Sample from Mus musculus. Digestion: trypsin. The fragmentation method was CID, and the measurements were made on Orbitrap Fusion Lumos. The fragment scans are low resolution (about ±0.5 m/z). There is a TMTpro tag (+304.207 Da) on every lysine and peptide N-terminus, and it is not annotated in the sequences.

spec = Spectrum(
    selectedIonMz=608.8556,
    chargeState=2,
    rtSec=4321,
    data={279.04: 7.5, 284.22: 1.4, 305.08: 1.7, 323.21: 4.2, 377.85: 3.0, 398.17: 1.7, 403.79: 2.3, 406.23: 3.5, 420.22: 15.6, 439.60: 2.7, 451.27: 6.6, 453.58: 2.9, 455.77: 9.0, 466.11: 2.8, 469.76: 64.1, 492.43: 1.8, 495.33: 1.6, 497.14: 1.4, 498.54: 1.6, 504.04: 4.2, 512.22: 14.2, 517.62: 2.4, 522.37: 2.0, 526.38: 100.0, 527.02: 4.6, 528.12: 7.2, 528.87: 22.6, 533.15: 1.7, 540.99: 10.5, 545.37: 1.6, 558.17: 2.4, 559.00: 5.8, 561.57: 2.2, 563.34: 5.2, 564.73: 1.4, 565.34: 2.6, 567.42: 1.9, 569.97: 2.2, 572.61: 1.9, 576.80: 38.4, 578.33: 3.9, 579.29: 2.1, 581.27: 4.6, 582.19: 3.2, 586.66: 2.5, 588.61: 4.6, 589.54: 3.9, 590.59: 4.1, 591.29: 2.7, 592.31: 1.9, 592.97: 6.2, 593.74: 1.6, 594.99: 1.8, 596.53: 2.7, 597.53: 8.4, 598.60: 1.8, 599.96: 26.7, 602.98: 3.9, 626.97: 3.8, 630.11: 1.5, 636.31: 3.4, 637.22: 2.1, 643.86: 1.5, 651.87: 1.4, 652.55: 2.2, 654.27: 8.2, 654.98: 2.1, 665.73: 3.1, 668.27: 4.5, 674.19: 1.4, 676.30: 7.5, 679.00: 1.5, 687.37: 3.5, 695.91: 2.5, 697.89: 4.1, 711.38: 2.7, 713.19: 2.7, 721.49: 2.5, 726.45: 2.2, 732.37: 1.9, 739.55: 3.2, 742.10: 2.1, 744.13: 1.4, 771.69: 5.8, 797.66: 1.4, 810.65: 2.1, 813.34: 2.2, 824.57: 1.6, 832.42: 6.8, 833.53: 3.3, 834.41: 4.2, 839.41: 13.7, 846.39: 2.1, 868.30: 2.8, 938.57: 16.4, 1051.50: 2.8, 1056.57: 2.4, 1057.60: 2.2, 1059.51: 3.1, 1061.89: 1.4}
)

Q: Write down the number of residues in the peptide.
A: It has 8 residues.

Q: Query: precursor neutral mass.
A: 1215.697 Da, the result of (m/z minus 1.00728) times 2.

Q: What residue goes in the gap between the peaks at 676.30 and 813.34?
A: The match is histidine (H): gap 137.04, residue mass 137.06.

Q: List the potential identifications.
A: VHIGQVIM[Oxidation]
Reliability: 0.99
Runners-up: -

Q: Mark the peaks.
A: 279.04 y2, 563.34 y5, 676.30 y6, 813.34 y7, 540.99 b2, 654.27 b3, 711.38 b4, 839.41 b5, 420.22 b5 2+, 938.57 b6, 469.76 b6 2+, 1051.50 b7, 526.38 b7 2+, 636.31 b3-H2O, 599.96 precursor-H2O 2+

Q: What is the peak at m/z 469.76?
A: You are looking at b6 2+ at m/z 469.76, which corresponds to the first 6 residues (VHIGQV), charge 2+.